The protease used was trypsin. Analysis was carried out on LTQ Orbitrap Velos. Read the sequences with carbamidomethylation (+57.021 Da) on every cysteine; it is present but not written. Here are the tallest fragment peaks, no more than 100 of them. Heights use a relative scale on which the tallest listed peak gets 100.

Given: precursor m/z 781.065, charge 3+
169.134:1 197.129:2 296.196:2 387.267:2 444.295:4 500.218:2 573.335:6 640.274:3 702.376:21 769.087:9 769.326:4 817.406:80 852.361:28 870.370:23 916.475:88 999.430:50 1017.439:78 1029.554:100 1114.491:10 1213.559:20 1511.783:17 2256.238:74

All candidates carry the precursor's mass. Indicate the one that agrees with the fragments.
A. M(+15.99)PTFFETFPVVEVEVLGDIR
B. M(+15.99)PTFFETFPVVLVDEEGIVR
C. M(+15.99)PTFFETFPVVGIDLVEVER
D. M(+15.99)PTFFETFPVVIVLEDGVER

Option B: M(+15.99)PTFFETFPVVLVDEEGIVR.

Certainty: 95%
Matched peaks: 1029.554 (y_9); 916.475 (y_8); 817.406 (y_7); 1017.439 (b_8); 999.430 (b_8-H2O); 852.361 (b_7-H2O); 870.370 (b_7); 702.376 (y_6); 1213.559 (b_10); 1114.491 (b_9); 573.335 (y_5); 444.295 (y_4); 769.326 (b_6); 640.274 (b_5); 197.129 (int(PV)); 296.196 (int(PVV)); 387.267 (y_3); 169.134 (int(PV-CO))